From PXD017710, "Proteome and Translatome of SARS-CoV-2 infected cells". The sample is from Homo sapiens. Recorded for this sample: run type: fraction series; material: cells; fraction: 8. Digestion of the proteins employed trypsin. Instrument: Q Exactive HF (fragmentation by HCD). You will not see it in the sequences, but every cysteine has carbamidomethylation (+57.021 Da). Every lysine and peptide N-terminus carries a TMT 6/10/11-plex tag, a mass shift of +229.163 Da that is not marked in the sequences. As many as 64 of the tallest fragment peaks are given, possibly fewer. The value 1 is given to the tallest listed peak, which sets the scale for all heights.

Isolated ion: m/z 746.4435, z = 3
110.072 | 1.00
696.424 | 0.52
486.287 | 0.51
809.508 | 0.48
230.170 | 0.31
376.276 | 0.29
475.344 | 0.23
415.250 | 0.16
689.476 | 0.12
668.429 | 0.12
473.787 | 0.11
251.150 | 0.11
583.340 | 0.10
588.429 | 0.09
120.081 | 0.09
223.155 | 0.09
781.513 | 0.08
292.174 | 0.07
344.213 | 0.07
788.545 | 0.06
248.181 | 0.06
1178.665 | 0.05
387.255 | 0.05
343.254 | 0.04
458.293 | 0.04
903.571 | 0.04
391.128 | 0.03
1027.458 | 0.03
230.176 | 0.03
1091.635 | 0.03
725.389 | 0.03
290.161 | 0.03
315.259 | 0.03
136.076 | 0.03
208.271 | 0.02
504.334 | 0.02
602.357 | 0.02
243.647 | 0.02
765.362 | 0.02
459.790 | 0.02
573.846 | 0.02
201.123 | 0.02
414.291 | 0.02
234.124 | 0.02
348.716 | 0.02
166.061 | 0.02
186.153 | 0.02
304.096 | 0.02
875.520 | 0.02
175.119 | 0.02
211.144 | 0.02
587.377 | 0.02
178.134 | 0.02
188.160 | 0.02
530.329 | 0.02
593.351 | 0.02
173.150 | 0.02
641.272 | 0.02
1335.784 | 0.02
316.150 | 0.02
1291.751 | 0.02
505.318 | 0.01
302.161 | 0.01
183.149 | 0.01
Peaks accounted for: 110.072: Imm-H; 183.149: PI-CO internal; 201.123: LS internal; 211.144: PI internal; 223.155: LH-CO internal; 230.170: tag ion; 251.150: LH internal; 304.096: GMD internal; 316.150: DVT internal; 344.213: b_1; 376.276: y_1; 387.255: a_2; 391.128: SGMD internal; 415.250: b_2; 458.293: a_3; 473.787: b_7(2+); 475.344: y_2; 486.287: b_3; 530.329: b_8(2+); 573.846: b_9(2+); 583.340: b_4; 588.429: y_3; 593.351: b_10-H2O(2+); 602.357: b_10(2+); 668.429: a_5; 689.476: y_4; 696.424: b_5; 725.389: b_12(2+); 781.513: a_6; 788.545: y_5; 809.508: b_6; 903.571: y_6; 1091.635: y_8; 1178.665: y_9; 1291.751: y_10
Best candidate: NAAPILHLSGMDVTIVK
Estimated probability: 99%
Alternative assignments: -
Calculated mass: 2236.3019 Da; Error: +3.0 ppm; Intensity explained: 86%; Order not shown by the fragments: none